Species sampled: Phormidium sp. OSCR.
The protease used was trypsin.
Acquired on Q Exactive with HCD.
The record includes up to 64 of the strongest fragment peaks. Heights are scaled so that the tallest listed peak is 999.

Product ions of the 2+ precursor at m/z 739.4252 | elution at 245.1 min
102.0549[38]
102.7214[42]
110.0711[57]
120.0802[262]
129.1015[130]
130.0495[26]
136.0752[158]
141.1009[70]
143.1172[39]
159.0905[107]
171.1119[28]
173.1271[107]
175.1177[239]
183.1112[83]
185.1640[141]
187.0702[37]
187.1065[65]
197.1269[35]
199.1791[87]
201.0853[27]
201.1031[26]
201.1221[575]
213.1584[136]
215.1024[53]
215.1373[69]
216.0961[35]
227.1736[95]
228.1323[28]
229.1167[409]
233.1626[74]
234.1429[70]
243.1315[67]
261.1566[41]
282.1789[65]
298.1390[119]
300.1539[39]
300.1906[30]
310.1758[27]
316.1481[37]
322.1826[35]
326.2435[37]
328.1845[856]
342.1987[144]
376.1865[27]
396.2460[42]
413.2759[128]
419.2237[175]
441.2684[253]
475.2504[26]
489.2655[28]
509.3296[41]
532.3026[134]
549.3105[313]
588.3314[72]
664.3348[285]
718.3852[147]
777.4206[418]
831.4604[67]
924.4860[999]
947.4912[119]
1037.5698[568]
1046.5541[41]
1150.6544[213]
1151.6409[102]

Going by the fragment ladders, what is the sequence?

Precursor (2+) at m/z 739.4252: neutral mass 1476.836 Da.

y series (read from the C-terminus; start 19.018, water plus a proton):
y1 175.1177: +156.0999 = R
y2 322.1826: +147.0649 = F
y4 549.3105: +227.1279 = a gap (could be A + R, or L/I + N, or Q + V, in either order)
y5 664.3348: +115.0243 = D
y6 777.4206: +113.0858 = L/I
y7 924.4860: +147.0654 = F
y8 1037.5698: +113.0838 = L/I
y9 1150.6544: +113.0846 = L/I
Step from the last y ion to MH+: 327.19 = a stretch that the mass alone does not identify

b-ion series, N-terminus onward, starting at 1.007 (a proton):
b2 229.1167: +228.1094 = a gap (could be D + L/I, or E + V, or M + P, in either order)
b3 328.1845: +99.0678 = V
b4 441.2684: +113.0839 = L/I

These steps get as far as <gap 228.1094>VLLFLD<gap 227.1279>FR, leaving the gaps open. Mass does not tell L from I, so L stands for either.

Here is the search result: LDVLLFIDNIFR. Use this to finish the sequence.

LD weighs 228.111, for the gap of 228.1094.
NI weighs 227.127, for the gap of 227.1279.
Its calculated mass is 1476.834 Da, and the precursor gives 1476.836.

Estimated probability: 0.99
Annotated peaks: 120.0802: immonium F, 175.1177: y1, 185.1640: int. VL-CO, 187.1065: int. DV-CO, 199.1791: int. LL-CO, 201.1221: a2, 213.1584: int. VL, 215.1024: int. DV, 227.1736: int. LL, 228.1323: int. NI, 229.1167: b2, 233.1626: int. LF-CO, 261.1566: int. LF, 300.1906: a3, 310.1758: b3-H2O, 322.1826: y2, 326.2435: int. VLL, 328.1845: b3, 376.1865: int. FID, 413.2759: a4, 441.2684: b4, 489.2655: int. LFID, 549.3105: y4, 664.3348: y5, 777.4206: y6, 924.4860: y7, 1037.5698: y8, 1150.6544: y9